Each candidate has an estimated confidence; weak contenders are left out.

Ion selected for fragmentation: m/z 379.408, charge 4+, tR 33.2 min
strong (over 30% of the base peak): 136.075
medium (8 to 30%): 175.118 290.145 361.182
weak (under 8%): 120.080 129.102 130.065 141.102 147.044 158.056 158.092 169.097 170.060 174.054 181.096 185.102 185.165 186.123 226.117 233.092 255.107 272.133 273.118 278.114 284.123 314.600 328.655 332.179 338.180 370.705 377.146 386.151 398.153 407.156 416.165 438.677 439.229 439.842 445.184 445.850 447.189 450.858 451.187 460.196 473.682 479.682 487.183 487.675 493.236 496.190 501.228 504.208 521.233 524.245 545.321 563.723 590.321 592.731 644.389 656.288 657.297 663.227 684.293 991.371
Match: YNDKYPADYADR with an aluminium ion in place of three protons (+23.958 Da) (unlocalised), strong, 90%
Protein match: Uncharacterized protein (NVIE_016740, A0A060HS03); Location: 1054-1065; Taxon: Nitrososphaera viennensis
Peak identities: 136.075: Imm-Y, 141.102: int(PA-CO), 158.092: y1-NH3, 169.097: int(PA), 175.118: y1, 181.096: y3^2+, 272.133: y2-H2O, 273.118: y2-NH3, 278.114: b2, 290.145: y2, 361.182: y3, 407.156: y7-H2O^2+, 416.165: y7^2+, 451.187: y11^3+, 487.183: b8-H2O^2+, 487.675: b8-NH3^2+, 493.236: a4, 496.190: b8^2+, 504.208: b4-NH3, 521.233: b4, 524.245: y4, 663.227: y5, 684.293: b5, 991.371: b8

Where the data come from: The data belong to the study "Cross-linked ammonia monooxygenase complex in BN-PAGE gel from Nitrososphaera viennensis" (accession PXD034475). The sample was sourced from Nitrososphaera viennensis EN76. Proteins were cut into peptides with trypsin. These are HCD spectra acquired on Q Exactive HF.